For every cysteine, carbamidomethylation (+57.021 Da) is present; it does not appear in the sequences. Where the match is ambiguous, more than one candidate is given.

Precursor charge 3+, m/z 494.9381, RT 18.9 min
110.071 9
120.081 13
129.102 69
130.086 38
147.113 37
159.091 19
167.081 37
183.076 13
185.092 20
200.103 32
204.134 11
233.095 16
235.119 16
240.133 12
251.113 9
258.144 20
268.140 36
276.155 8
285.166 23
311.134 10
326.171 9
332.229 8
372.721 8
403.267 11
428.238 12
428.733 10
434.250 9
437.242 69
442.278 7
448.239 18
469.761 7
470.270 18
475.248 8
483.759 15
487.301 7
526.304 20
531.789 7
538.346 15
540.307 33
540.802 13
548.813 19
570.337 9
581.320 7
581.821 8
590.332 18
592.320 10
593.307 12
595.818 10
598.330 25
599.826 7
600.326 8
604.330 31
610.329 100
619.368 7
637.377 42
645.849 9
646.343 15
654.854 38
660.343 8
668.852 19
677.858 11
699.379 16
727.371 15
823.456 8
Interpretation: QRPLDERALQEK
Confidence: 0.99
Also possible: none close
Modifications: none; Elemental formula: C62H107N21O21; Error: -1.7 ppm; Backbone bonds with an ion: 7 of 11; Observed mass: 1481.792 Da; Stretches of unproven order: Q1-R2, P3-D5, L9-Q10
Labelled peaks: 129.102 [y1-H2O], 130.086 [y1-NH3], 147.113 [y1], 258.144 [y2-H2O], 268.140 [b2-NH3], 276.155 [y2], 285.166 [b2], 326.171 [internal-PLD], 372.721 [y6 2+], 428.238 [y7-H2O 2+], 428.733 [y7-NH3 2+], 437.242 [y7 2+], 448.239 [b7 2+], 470.270 [internal-ERAL], 475.248 [b8-NH3 2+], 483.759 [b8 2+], 531.789 [b9-NH3 2+], 592.320 [b5-H2O], 593.307 [b5-NH3], 595.818 [b10-NH3 2+], 599.826 [y10 2+], 600.326 [y10 2+ isotope], 604.330 [b10 2+], 610.329 [b5], 660.343 [b11-NH3 2+], 668.852 [b11 2+]

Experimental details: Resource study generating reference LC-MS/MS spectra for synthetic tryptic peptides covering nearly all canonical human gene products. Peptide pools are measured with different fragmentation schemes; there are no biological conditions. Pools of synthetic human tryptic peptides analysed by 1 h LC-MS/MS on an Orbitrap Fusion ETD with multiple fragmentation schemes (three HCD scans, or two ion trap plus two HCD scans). Recorded for this sample: run type: standard. These are HCD spectra. Sample: chemically synthesised peptides.